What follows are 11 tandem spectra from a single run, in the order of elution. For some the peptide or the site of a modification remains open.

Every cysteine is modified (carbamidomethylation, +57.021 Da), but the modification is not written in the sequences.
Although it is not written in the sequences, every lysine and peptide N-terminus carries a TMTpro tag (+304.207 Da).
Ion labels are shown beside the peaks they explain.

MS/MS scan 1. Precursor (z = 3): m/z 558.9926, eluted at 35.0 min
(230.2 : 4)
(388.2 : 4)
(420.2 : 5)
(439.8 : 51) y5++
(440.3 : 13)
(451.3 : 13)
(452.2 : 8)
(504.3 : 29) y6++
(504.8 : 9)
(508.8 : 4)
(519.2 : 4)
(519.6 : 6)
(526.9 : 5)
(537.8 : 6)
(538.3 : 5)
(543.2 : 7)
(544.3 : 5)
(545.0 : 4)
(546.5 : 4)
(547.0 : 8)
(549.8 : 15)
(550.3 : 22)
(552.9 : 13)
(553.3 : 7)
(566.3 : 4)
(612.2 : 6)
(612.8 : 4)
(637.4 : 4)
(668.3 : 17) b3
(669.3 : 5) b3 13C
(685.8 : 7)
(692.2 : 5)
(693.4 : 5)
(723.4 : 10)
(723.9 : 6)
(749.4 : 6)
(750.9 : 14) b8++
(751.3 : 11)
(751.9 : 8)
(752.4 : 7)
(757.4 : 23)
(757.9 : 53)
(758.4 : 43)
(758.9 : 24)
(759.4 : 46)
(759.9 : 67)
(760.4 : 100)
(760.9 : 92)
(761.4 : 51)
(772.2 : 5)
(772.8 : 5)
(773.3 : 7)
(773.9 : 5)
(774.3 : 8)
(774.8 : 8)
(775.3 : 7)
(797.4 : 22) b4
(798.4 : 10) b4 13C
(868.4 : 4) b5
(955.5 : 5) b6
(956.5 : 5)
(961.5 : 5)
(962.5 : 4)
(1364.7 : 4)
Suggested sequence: FSEEASLKR 0.90
Mods: only the fixed ones
Precursor mass error: -2.3 ppm
Bond coverage: 5 of 8
Precursor neutral mass: 1673.956 Da
Residues whose order the peaks leave open: F1-E3, L7-K8

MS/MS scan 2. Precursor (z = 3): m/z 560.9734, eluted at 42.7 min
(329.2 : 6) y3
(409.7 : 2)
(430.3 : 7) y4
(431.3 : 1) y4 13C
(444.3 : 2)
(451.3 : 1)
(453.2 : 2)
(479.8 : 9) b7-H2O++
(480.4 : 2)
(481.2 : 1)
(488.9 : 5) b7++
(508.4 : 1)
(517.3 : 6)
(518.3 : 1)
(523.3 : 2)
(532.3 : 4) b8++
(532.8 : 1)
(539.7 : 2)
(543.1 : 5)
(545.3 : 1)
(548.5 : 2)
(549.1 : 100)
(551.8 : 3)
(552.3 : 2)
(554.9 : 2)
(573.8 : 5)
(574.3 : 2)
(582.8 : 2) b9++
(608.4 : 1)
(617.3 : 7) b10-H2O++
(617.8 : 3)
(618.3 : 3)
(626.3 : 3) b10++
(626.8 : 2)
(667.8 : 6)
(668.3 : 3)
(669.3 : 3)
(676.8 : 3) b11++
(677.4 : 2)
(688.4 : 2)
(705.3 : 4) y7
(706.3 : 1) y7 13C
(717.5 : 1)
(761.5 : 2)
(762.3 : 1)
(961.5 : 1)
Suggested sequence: LETLGSASTSTPGR 0.90
Mods: only the fixed ones
Precursor mass error: -1.8 ppm
Bond coverage: 5 of 13
Precursor neutral mass: 1679.898 Da
Residues whose order the peaks leave open: L1-A7, P12-R14

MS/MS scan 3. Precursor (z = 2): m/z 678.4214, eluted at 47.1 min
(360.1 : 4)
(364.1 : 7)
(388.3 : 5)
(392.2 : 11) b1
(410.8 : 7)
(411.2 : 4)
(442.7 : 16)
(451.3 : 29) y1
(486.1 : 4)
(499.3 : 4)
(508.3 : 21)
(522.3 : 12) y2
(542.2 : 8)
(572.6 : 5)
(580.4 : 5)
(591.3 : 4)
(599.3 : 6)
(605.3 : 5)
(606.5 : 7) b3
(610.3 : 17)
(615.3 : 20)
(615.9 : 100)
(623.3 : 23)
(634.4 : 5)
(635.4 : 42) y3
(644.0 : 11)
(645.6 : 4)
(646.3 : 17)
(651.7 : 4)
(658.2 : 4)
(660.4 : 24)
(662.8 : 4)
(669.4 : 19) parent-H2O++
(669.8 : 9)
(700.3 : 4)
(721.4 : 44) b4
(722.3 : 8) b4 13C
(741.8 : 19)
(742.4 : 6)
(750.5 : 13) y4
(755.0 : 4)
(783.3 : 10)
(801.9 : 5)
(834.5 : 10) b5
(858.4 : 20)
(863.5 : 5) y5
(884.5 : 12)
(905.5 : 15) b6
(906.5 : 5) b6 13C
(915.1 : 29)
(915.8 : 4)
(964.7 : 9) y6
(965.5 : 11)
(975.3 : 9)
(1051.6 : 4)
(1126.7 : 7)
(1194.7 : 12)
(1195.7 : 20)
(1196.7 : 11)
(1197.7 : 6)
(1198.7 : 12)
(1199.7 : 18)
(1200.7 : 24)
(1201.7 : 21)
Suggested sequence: STIDLAK 0.99
Mods: only the fixed ones
Precursor mass error: -2.6 ppm
Bond coverage: 6 of 6
Precursor neutral mass: 1354.828 Da
Residues whose order the peaks leave open: none

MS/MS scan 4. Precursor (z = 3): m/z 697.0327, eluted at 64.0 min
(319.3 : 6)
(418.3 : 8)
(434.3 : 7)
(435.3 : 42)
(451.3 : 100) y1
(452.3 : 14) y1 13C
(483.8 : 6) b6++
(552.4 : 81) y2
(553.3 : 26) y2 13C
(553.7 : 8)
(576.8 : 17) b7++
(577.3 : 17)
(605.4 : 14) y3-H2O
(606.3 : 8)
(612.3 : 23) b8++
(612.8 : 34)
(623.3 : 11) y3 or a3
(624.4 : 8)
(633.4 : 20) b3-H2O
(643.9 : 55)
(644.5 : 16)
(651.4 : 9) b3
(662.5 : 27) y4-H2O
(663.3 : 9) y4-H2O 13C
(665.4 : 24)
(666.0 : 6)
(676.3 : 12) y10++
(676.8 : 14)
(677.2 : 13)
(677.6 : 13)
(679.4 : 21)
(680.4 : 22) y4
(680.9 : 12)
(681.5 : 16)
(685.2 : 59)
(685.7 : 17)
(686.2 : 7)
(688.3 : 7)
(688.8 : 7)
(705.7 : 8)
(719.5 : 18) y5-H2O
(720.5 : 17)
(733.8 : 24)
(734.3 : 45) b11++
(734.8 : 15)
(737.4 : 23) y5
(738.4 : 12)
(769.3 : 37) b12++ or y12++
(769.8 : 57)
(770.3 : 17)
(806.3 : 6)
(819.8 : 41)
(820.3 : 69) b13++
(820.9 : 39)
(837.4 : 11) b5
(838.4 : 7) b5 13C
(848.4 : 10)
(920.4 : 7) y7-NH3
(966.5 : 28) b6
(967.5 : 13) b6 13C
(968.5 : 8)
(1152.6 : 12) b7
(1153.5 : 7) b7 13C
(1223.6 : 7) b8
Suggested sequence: SCVSVEWAEGGATK 0.99
Mods: only the fixed ones
Precursor mass error: -2.1 ppm
Bond coverage: 11 of 13
Precursor neutral mass: 2088.076 Da
Residues whose order the peaks leave open: S1-V3

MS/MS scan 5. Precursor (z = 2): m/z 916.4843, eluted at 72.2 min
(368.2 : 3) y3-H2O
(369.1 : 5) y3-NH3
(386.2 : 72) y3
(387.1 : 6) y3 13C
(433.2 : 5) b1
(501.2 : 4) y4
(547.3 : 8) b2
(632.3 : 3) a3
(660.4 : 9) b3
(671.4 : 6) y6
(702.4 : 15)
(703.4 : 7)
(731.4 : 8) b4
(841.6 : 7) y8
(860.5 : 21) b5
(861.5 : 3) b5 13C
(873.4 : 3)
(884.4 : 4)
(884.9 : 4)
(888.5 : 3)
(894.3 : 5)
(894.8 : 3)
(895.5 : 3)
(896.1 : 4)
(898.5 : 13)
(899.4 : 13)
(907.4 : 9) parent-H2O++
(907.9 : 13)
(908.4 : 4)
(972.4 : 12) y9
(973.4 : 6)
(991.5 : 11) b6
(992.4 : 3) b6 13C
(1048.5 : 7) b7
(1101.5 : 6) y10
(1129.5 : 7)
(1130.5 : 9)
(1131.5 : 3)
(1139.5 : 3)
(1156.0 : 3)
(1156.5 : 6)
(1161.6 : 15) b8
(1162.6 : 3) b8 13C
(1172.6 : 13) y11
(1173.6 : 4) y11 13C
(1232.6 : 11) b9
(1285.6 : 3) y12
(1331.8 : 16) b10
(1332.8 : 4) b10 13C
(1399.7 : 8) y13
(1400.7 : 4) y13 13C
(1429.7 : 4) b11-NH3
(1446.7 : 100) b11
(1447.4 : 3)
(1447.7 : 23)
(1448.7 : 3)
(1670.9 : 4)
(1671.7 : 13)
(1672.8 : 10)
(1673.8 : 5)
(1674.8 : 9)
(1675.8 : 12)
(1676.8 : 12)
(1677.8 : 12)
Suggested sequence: QNLAEMGLAVDPNR 0.99
Mods: only the fixed ones
Precursor mass error: -2.3 ppm
Bond coverage: 11 of 13
Precursor neutral mass: 1830.954 Da
Residues whose order the peaks leave open: P12-R14

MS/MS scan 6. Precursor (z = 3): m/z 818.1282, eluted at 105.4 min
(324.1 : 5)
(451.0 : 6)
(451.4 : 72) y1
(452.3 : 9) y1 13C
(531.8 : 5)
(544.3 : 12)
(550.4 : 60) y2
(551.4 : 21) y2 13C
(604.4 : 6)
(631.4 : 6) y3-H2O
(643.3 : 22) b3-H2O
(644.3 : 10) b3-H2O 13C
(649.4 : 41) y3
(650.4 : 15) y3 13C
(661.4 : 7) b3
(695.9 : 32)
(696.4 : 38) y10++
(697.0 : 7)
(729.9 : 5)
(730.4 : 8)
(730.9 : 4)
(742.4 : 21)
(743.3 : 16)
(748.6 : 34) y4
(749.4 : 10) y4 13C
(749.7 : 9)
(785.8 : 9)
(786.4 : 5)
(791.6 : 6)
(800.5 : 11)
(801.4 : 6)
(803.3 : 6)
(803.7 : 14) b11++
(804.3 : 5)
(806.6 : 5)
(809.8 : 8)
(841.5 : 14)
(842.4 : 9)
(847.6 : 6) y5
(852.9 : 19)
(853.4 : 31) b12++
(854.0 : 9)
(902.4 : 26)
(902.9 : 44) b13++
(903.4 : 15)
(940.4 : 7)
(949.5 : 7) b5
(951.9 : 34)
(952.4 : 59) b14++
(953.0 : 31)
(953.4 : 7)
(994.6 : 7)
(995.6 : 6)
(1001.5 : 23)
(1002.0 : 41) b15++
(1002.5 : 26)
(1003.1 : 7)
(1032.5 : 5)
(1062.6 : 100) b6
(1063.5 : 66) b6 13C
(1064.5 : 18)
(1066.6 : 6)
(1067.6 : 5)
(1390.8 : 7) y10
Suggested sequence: NELCQLPPEGYVVVVK 0.99
Mods: only the fixed ones
Precursor mass error: -2.6 ppm
Bond coverage: 8 of 15
Precursor neutral mass: 2451.363 Da
Residues whose order the peaks leave open: N1-L3, C4-Q5, P7-Y11

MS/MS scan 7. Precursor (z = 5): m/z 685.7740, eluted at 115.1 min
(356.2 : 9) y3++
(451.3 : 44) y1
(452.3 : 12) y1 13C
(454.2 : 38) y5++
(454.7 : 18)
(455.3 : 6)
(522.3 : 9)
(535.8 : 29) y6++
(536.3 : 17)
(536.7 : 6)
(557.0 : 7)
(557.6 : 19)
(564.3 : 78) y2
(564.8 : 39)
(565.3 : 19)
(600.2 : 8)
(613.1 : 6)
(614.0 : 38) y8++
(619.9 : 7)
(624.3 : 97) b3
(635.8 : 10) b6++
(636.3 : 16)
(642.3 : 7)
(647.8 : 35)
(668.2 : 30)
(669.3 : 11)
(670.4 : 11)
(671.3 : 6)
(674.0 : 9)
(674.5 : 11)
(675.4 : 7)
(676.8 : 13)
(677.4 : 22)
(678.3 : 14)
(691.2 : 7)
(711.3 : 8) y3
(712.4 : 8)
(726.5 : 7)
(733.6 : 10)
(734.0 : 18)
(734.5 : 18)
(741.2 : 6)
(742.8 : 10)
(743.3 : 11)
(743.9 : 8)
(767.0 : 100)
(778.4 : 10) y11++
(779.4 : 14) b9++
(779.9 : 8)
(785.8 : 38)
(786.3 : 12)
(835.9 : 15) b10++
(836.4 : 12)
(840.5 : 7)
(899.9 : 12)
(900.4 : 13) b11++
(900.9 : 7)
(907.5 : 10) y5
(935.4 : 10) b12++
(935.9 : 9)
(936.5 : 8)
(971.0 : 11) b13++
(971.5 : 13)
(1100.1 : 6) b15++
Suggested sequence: GYVKDVDDGLQAAEEVGYPVM[+15.9949]IK 0.99
Mods: oxidation on M21
Precursor mass error: -2.4 ppm
Bond coverage: 13 of 22
Precursor neutral mass: 3423.834 Da
Residues whose order the peaks leave open: G1-V3, K4-V6, D7-G9, V16-G17, P19-V20

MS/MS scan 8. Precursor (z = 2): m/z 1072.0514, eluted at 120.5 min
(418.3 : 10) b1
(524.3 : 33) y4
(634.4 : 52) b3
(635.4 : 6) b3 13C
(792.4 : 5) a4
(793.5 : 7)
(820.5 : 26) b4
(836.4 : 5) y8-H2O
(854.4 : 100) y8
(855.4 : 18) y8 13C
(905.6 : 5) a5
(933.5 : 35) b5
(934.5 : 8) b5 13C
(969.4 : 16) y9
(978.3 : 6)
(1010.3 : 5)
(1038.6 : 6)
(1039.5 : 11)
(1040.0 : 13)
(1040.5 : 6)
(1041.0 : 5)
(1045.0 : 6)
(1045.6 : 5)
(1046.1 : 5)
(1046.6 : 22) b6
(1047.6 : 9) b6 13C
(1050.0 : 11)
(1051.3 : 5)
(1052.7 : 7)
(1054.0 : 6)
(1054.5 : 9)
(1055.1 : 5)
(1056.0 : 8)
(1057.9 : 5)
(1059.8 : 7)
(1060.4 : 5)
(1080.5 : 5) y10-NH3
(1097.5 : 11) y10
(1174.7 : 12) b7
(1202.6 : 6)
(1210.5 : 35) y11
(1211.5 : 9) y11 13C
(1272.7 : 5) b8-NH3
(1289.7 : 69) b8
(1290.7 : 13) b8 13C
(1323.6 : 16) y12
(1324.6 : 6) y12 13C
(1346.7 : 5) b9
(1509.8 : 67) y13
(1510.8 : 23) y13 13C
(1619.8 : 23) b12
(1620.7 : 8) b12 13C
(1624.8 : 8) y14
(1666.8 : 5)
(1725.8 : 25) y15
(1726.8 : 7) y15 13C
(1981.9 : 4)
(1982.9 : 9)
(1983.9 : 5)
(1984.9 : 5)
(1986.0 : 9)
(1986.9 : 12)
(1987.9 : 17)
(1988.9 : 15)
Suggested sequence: LTDWILQDGSADTFTR 0.99
Mods: only the fixed ones
Precursor mass error: -1.7 ppm
Bond coverage: 10 of 15
Precursor neutral mass: 2142.088 Da
Residues whose order the peaks leave open: S10-D12, T13-R16

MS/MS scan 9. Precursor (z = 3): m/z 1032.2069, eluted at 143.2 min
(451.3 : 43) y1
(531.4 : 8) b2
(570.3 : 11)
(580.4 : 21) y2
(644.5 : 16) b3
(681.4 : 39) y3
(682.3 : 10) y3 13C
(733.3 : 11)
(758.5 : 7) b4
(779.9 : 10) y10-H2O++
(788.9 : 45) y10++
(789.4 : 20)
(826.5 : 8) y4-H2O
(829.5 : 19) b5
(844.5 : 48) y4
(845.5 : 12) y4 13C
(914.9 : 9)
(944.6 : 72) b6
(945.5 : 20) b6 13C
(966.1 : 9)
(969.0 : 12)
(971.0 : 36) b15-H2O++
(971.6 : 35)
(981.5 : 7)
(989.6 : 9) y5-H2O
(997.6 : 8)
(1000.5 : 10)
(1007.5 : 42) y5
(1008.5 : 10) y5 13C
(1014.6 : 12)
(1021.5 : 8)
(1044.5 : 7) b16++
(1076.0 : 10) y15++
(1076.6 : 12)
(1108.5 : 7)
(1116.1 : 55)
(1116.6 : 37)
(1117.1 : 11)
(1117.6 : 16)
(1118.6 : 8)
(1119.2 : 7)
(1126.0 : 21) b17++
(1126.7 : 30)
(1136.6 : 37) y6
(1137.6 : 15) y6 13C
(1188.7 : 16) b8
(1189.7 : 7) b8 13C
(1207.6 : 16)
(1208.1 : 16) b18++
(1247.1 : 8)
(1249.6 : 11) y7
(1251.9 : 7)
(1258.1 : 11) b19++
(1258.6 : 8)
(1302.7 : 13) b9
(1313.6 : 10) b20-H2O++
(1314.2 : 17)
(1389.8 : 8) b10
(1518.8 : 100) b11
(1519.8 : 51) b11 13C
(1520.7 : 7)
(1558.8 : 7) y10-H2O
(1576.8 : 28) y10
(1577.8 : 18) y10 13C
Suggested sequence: LLINADPFNSEPETLEYYTEK 0.99
Mods: only the fixed ones
Precursor mass error: -1.8 ppm
Bond coverage: 16 of 20
Precursor neutral mass: 3093.599 Da
Residues whose order the peaks leave open: L1-L2, P7-F8, P12-T14

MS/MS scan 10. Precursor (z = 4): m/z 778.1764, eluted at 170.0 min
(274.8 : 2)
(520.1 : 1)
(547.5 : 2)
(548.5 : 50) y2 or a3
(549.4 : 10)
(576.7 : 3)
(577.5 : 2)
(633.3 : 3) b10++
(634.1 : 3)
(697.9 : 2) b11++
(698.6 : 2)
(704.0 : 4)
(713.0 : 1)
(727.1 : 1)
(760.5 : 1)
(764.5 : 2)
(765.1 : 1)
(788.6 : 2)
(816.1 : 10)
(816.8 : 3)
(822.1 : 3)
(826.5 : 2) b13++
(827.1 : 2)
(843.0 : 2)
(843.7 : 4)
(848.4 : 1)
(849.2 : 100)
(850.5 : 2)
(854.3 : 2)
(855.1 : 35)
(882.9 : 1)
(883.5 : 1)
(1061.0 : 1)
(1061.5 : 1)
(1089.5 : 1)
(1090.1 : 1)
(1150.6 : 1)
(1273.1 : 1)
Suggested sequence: ASLDSM[+15.9949]LGGLEQELQDLGIATVPK 0.60
Precursor neutral mass: 3108.676 Da

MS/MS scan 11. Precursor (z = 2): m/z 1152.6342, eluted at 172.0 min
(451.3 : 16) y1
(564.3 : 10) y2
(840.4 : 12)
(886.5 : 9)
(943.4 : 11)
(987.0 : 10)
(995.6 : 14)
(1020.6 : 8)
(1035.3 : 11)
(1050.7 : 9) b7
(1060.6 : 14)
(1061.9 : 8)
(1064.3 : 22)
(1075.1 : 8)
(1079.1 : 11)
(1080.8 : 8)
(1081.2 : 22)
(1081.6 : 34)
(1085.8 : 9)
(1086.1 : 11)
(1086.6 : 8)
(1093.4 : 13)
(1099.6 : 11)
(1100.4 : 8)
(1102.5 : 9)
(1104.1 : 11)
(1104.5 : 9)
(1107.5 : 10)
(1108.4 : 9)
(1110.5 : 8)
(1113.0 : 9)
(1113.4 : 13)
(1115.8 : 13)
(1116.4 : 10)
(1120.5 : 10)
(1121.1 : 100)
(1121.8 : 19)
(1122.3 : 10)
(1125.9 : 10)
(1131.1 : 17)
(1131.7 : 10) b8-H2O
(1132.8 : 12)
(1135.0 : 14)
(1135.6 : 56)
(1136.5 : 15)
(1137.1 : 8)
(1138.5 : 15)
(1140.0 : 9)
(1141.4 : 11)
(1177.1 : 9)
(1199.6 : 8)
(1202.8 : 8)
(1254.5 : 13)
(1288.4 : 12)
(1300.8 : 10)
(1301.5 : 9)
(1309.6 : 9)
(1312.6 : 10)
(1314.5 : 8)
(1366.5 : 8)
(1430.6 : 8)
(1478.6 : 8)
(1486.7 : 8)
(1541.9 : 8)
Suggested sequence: ADM[+15.9949]VIEAVFEDLSLK 0.60
Precursor neutral mass: 2303.254 Da

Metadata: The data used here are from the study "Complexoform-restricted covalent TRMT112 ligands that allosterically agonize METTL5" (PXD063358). The origin of the sample is Homo sapiens. Chemical proteomic (activity-based protein profiling) study of bicyclopyrrolidine acrylamide stereoprobes to find proteins they engage stereoselectively in human cancer cells, leading to a TRMT112 ligand that acts only in the METTL5 complex. These runs are fractions of one TMT multiplex from protein-directed ABPP in Ramos cells pretreated with non-alkyne competitors or DMSO and then with stereomatched alkyne probes. Ramos cells treated with competitors (50 µM, 3 h) then alkyne probes (10 µM, 1 h); lysate click-conjugated to biotin-azide, streptavidin-enriched, on-bead trypsin digest, TMT labelled, fractionated; C18 nanoLC, Orbitrap MS3-based TMT quantification. The sample: strain: Ramos; material: cells; extract: streptavidin enrichment of probe-labelled proteins (protein-directed ABPP); method: TMT multiplex, MS3, Orbitrap; multiplexed conditions: DMSO or competitors FWG-1A, FWG-1B, FWG-2A, FWG-2B (50 µM, 3 h) followed by alkyne probes FWG-3A, FWG-3B, FWG-4A, FWG-4B (10 µM, 1 h); fraction: 07. Cleaved with trypsin. Fragmented by CID. The fragment scans are low resolution (about ±0.5 m/z).